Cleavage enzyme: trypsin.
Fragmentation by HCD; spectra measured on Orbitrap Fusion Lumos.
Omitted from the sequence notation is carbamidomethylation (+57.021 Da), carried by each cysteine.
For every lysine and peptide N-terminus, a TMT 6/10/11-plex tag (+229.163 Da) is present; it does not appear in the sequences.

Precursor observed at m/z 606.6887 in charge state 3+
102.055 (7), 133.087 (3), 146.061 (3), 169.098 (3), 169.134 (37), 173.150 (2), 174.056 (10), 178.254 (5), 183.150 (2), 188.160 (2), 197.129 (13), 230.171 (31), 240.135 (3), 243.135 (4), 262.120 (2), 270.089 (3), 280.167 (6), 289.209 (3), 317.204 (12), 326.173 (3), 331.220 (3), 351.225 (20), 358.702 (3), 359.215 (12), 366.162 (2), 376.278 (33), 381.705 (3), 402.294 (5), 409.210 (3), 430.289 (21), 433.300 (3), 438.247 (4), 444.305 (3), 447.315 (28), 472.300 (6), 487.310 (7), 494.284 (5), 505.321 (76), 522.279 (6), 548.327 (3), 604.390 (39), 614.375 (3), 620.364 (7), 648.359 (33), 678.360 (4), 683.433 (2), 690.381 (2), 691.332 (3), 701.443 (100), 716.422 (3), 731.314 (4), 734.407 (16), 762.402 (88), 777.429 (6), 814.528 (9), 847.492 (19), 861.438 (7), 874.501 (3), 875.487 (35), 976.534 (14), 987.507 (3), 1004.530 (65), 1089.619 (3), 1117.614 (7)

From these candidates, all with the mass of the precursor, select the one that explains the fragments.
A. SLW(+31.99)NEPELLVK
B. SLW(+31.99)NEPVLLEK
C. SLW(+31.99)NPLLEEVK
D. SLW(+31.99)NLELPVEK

Answer: D

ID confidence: highly likely, 90%
Peak annotations: 701.443 (y4) | 762.402 (b4) | 505.321 (y2) | 1004.530 (b6) | 604.390 (y3) | 169.134 (int. PV-CO) | 875.487 (b5) | 376.278 (y1) | 648.359 (b3) | 230.171 (tag ion) | 430.289 (b2) | 351.225 (y4 2+) | 847.492 (a5) | 734.407 (a4) | 976.534 (a6) | 197.129 (int. PV) | 317.204 (b1) | 814.528 (y5) | 487.310 (y2-H2O) | 620.364 (a3) | 102.055 (imm E) | 1117.614 (b7) | 402.294 (a2) | 243.135 (int. LE) | 987.507 (b6-NH3) | 1089.619 (a7) | 289.209 (a1) | 326.173 (int. PVE) | 683.433 (y4-H2O)